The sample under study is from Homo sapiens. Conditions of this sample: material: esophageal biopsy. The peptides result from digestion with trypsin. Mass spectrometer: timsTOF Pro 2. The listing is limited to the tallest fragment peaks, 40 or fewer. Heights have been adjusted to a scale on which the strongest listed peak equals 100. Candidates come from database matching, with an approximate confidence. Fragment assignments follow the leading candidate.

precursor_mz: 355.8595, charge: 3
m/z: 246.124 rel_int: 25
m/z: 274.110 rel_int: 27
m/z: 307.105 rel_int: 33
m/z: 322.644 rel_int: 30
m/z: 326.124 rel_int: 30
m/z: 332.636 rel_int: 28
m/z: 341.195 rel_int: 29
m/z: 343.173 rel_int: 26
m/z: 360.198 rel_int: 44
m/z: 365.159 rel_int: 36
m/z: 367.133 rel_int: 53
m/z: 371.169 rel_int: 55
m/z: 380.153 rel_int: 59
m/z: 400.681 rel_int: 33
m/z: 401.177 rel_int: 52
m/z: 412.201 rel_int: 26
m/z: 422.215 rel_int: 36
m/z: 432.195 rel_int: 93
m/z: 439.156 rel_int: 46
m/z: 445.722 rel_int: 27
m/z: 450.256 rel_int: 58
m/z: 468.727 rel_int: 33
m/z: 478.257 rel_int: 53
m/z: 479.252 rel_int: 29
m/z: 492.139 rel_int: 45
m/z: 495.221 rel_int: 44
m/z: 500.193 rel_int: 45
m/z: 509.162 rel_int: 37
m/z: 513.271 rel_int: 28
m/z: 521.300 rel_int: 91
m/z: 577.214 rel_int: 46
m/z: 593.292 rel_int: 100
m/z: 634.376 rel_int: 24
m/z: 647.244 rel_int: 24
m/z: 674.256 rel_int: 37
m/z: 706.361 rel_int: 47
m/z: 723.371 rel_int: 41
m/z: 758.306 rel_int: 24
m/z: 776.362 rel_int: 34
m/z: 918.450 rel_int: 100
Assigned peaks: no ion series assigned
Best candidate: not identified